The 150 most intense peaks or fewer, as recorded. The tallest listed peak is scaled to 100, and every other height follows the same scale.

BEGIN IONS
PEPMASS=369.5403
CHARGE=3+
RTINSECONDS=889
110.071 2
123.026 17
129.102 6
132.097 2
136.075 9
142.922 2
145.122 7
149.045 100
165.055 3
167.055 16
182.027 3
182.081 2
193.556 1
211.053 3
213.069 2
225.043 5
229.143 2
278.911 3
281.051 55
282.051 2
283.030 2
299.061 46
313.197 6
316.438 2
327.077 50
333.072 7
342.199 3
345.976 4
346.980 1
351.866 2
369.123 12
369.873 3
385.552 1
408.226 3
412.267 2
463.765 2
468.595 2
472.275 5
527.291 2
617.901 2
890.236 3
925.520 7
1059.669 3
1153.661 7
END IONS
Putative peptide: RVGVDRNKY [fairly high]
Modifications: none
Monoisotopic mass: 1105.5992 Da
Precursor mass error: -0.2 ppm
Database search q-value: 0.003
Taxon: Homo sapiens
Measured neutral mass: 1105.599 Da
Ions assigned: {"182.081": "y1", "313.197": "b3", "412.267": "b4", "527.291": "b5", "342.199": "b6++", "925.520": "b8", "136.075": "imm(Y)"}

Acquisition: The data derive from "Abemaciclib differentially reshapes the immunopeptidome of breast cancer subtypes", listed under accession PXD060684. This sample is of Homo sapiens origin. Conditions of this sample: strain: CAMA-1; material: cell line; health: breast adenocarcinoma (HR+); treatment: abemaciclib. Peptides analyzed as is, no protease digest. Acquisition instrument: LTQ FT.